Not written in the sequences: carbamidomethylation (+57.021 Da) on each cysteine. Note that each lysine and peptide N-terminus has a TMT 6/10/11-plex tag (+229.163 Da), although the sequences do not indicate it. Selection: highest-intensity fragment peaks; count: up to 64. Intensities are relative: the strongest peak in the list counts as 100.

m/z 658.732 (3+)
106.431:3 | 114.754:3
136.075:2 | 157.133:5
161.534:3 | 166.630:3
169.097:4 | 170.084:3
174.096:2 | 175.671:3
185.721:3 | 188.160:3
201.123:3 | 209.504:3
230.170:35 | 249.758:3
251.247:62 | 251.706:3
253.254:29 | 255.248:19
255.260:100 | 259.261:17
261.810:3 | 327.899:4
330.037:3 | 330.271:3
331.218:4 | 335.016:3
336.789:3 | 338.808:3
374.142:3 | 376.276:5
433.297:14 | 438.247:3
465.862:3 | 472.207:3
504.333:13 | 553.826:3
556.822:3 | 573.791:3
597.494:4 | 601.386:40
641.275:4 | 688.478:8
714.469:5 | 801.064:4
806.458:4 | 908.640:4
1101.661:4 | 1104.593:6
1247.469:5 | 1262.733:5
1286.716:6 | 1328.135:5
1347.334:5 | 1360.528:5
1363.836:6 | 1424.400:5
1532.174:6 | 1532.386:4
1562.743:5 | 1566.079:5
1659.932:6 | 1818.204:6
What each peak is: y1 +K 376.28; y2 +G 433.30; y3 +A 504.33; y4 +P 601.39; y5 +L 714.47; y11 1286.72; b1 +T 331.22; b2 +K 688.48; intact tag 230.17
First choice: TKPTGTTDLPAGK
Estimated confidence: very high, 99%
Monoisotopic mass: 1973.1766 Da
Share of listed intensity explained: 24%
Source protein: Translocon-associated protein subunit alpha (MGAL_10B037902, A0A8B6FPZ2)
Residues: 93-105
Species: Mytilus galloprovincialis
Termini: one end was not made by the enzyme
Residues whose order the peaks leave open: P3-D8

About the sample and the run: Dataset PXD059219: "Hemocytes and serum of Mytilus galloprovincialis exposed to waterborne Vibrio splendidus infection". The sample analysed here came from Mytilus galloprovincialis. Sample details: run type: fraction series; material: hemocytes; tmt mix: 5 control and 5 Vibrio splendidus infected pools; fraction: high pH fraction 6. For digestion, trypsin was used. Run on LTQ Orbitrap Elite.